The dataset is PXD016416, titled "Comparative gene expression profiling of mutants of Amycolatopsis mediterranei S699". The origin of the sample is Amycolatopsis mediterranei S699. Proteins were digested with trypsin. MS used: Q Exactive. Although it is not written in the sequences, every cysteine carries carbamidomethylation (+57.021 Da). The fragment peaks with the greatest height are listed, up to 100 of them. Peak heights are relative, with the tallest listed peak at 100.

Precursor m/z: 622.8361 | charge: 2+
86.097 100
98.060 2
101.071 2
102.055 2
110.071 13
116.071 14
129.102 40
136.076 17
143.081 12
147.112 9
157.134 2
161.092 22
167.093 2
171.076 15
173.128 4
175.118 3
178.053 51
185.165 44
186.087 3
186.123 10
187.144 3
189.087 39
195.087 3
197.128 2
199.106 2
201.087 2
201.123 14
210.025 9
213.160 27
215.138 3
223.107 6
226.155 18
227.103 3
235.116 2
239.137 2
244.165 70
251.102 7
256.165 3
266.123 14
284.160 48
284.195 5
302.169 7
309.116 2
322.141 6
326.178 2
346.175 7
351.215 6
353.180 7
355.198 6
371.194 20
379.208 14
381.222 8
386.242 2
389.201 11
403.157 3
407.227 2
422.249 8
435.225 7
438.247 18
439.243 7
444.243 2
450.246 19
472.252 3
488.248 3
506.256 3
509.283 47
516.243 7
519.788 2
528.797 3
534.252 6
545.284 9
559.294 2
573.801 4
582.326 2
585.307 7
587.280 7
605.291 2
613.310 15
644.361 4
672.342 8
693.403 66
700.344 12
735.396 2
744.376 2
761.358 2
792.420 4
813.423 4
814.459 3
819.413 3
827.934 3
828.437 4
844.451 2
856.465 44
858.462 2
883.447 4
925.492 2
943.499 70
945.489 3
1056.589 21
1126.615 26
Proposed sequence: STLSYAIAGHPK
Certainty: 0.99
Theoretical neutral mass: 1243.6561 Da | Intensity explained: 66% | Backbone bonds with an ion: 9 of 11 | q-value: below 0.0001 | Protein: Fe-S cluster assembly ATP-binding protein (RAM_14390, A0A9R0U870) | Order taken from the database: S1-T2, A6-I7
Fragment annotation:
  147.11 y1
  244.17 y2
  381.22 y3
  438.25 y4
  509.28 y5
  693.40 y7
  856.47 y8
  943.50 y9
  472.25 y9 2+
  1056.59 y10
  528.80 y10 2+
  189.09 b2
  302.17 b3
  389.20 b4
  129.10 y1-H2O
  226.16 y2-H2O
  925.49 y9-H2O
  519.79 y10-H2O 2+
  171.08 b2-H2O
  284.16 b3-H2O
  371.19 b4-H2O
  534.25 b5-H2O
  605.29 b6-H2O
  161.09 a2
  167.09 internal-GH-CO
  173.13 internal-LS-CO
  187.14 internal-TL-CO
  195.09 internal-GH
  197.13 internal-TL-H2O
  201.12 internal-LS
  215.14 internal-TL
  223.11 internal-SY-CO
  251.10 internal-SY
  256.17 internal-AIA
  266.12 internal-AGH
  322.14 internal-SYA
  379.21 internal-IAGH
  435.23 internal-LSYA
  86.10 L/I immonium
  110.07 H immonium
  136.08 Y immonium